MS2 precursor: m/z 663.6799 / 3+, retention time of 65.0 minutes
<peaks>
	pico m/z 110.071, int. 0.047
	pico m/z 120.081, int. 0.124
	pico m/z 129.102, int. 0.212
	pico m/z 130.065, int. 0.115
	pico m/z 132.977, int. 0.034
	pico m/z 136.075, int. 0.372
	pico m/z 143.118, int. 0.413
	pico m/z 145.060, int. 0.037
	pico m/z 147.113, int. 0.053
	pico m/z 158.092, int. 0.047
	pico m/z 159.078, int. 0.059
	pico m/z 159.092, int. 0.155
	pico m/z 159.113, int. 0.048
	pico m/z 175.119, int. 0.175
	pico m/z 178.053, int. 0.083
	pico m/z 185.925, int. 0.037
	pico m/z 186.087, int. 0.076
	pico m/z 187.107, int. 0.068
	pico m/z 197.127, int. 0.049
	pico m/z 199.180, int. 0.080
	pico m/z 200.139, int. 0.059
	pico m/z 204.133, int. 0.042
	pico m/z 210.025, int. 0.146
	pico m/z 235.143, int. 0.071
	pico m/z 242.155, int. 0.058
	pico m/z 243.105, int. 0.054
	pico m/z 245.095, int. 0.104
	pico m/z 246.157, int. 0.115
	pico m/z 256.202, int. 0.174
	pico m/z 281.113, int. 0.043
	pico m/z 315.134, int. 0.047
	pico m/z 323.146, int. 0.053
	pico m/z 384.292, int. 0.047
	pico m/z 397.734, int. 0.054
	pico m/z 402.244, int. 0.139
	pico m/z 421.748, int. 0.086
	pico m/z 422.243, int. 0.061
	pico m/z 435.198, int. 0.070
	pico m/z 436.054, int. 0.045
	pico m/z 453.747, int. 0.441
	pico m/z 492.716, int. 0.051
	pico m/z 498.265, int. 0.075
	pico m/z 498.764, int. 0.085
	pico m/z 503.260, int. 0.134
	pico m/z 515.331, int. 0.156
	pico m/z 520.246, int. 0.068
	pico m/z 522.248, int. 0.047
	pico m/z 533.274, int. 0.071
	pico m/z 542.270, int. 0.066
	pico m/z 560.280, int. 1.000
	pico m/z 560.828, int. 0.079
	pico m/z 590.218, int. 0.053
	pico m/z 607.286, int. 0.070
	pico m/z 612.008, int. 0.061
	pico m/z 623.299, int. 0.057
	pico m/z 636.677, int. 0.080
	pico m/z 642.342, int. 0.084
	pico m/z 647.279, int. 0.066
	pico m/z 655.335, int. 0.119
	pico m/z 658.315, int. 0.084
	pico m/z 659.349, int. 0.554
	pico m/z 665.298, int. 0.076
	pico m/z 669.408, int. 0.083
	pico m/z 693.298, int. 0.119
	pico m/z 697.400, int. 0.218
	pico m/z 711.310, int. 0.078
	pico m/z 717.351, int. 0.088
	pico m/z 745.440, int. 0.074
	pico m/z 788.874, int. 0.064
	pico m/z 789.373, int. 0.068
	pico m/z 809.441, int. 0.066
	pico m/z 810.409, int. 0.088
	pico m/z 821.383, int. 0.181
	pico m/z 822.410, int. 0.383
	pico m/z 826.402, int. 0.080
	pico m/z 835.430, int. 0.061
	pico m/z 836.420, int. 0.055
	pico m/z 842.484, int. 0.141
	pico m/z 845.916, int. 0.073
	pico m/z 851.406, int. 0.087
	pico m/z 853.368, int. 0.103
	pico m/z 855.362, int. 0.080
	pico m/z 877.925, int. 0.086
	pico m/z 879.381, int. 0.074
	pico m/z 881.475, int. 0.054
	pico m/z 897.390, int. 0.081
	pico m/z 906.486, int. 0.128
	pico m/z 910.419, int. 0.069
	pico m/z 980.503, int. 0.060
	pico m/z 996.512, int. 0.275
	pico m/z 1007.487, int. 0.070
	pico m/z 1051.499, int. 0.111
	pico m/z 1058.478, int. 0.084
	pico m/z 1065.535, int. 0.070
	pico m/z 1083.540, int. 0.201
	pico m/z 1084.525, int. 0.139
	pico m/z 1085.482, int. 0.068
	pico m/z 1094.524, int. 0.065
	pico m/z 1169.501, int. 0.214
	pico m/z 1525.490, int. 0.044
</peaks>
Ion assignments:
m/z 120.081: Imm-F
m/z 158.092: y_1-NH3
m/z 175.119: y_1
m/z 199.180: a_2
m/z 397.734: b_6^2
m/z 402.244: y_3
m/z 421.748: y_7-CH4SO^2
m/z 453.747: y_7^2
m/z 498.764: b_8^2
m/z 515.331: y_4
m/z 533.274: b_9-H2O^2
m/z 542.270: b_9^2
m/z 642.342: prec-CH4SO^3
m/z 669.408: a_5
m/z 697.400: b_5
m/z 745.440: y_6-CH4SO
m/z 809.441: y_6
m/z 842.484: y_7-CH4SO
m/z 881.475: b_7
m/z 906.486: y_7
m/z 996.512: b_8
m/z 1065.535: b_9-H2O
m/z 1083.540: b_9
Proposed peptide: IIRQE[+57.0215]PSDSPM[+15.9949]FIINR (confidence 0.45); or [+57.0215]-IIRQEPSDSPM[+15.9949]FIINR (confidence 0.15); or anything else (confidence 0.40)
Same sequence; the site is what is uncertain.

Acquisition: The sample was obtained from Mus musculus. The sample: material: keratinocytes; genotype: Cre-inducible TurboID-MAP3K1 transgenic. The enzyme used for digestion was trypsin. The mass spectrometer used was Orbitrap Eclipse, with HCD as the fragmentation method.